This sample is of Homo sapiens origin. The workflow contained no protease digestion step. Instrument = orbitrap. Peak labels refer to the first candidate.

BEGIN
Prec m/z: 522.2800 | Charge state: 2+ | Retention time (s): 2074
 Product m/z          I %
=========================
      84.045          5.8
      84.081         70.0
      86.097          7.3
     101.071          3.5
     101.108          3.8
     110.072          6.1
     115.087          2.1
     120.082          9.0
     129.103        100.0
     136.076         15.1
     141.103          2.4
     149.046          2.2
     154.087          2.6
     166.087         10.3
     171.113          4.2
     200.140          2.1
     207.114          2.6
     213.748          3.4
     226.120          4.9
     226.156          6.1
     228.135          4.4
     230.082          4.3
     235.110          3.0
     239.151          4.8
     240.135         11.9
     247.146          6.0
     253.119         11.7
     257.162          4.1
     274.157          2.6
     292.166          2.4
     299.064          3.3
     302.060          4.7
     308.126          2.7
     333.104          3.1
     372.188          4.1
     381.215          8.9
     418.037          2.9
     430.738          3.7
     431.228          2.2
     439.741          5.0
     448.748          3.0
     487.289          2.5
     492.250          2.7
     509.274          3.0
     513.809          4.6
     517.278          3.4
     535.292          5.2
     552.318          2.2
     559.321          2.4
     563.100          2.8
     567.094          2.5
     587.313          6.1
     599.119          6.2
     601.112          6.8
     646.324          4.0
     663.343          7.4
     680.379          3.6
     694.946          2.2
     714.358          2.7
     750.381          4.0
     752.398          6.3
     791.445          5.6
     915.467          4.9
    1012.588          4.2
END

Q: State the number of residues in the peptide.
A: 9 amino acid residues.

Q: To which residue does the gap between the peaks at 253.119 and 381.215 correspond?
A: Peak-to-peak difference 128.096; matches lysine (K), residue mass 128.095.

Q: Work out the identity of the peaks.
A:
  84.05 imm Q-NH3
  84.08 imm K-NH3
  101.07 imm Q
  101.11 a(1)+
  120.08 imm F
  136.08 imm Y
  166.09 y(1)+
  235.11 y(2)-H2O+
  253.12 y(2)+
  274.16 b(2)-H2O+
  292.17 b(2)+
  308.13 int YGS
  372.19 int GSVQ
  381.22 y(3)+
  430.74 b(8)-H2O++
  431.23 b(8)-NH3++
  439.74 b(8)++
  492.25 y(4)-NH3+
  509.27 y(4)+
  517.28 b(5)-H2O+
  535.29 b(5)+
  646.32 b(6)-NH3+
  663.34 b(6)+
  752.40 y(7)+
  791.45 b(7)+
  915.47 y(8)+

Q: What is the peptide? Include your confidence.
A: KYGSVQKSF
Estimated confidence: firm

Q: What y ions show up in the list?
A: y1, y2, y3, y4, y7 and y8.